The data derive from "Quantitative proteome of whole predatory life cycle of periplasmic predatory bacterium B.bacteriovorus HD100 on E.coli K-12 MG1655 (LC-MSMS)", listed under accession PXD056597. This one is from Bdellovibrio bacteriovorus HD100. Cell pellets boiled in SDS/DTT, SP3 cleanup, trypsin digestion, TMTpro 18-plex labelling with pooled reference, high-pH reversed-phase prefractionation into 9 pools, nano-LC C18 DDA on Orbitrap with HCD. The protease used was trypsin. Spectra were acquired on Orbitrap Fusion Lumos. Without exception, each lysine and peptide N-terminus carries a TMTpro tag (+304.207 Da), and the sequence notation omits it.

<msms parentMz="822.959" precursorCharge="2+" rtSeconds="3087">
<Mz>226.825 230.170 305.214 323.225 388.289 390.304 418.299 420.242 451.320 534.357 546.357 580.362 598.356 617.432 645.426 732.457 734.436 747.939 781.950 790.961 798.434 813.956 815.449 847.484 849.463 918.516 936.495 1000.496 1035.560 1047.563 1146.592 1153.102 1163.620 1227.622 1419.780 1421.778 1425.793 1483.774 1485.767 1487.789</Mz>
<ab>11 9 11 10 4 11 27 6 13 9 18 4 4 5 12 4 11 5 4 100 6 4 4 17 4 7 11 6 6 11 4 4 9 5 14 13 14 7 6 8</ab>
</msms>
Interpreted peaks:
y1 451.320
y2 598.356
y4 798.434
y6 1000.496
y8 1227.622
b1 418.299
b2 546.357
b3 645.426
b4 732.457
b5 847.484
b6 918.516
b7 1047.563
y2-CH4SO 534.357
y4-CH4SO 734.436
y5-CH4SO 849.463
y6-CH4SO 936.495
y7-CH4SO 1035.560
y8-CH4SO 1163.620
a1 390.304
a3 617.432
prec-CH4SO²⁺ 790.961
prec-H2O²⁺ 813.956
intact tag 305.214
ID: IQVSDAEM(+15.99)K (very strong, 99%)
Modifications: oxidation on M8 | Chemical formula: C58[13C]14H123N13[15N]4O23S | Intensity explained: 71% | Bonds covered: 8 of 8 | Source protein: peptidylprolyl isomerase (ppiD, Q6MRQ5) | Precursor neutral mass: 1643.903 Da | Order not fixed by the main ion series: none